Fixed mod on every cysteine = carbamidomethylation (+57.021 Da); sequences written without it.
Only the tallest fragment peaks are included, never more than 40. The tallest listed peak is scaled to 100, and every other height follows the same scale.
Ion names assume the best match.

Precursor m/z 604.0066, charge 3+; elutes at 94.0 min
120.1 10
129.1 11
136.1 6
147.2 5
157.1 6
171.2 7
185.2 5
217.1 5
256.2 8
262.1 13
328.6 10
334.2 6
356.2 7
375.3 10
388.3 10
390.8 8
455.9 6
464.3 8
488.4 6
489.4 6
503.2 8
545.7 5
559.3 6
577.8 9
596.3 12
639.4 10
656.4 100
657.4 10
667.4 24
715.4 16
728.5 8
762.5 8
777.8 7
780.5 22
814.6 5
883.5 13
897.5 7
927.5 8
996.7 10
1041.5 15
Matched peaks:
ion	m/z
a1	129.1
y1-H2O	157.1
b3++	185.2
y2	262.1
y6++	328.6
b6++	334.2
y3	375.3
b7++	390.8
y4	488.4
y5	559.3
b10++	577.8
b5	596.3
y6-NH3	639.4
y6	656.4
y6 iso1	657.4
b6	667.4
b7-H2O	762.5
b7	780.5
y8	883.5
b8	927.5
b9	1041.5
Peptide call: RDPLNALM[+15.9949]NIPAILSR (confidence 0.99)
Modified residues: oxidation on M8; Calculated mass: 1808.9931 Da; Precursor error: +2.7 ppm; Precursor neutral mass: 1808.998 Da; Stretches of unproven order: R1-P3, L4-N5, S15-R16

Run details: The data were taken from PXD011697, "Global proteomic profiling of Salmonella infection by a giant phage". This one is from Salmonella phage SPN3US. Experimental condition: material: cells; medium: M9CA medium with glucose. Protease: trypsin. Measurements were performed with Orbitrap Fusion Lumos as the instrument. MS2 resolution: low (0.5 m/z tolerance).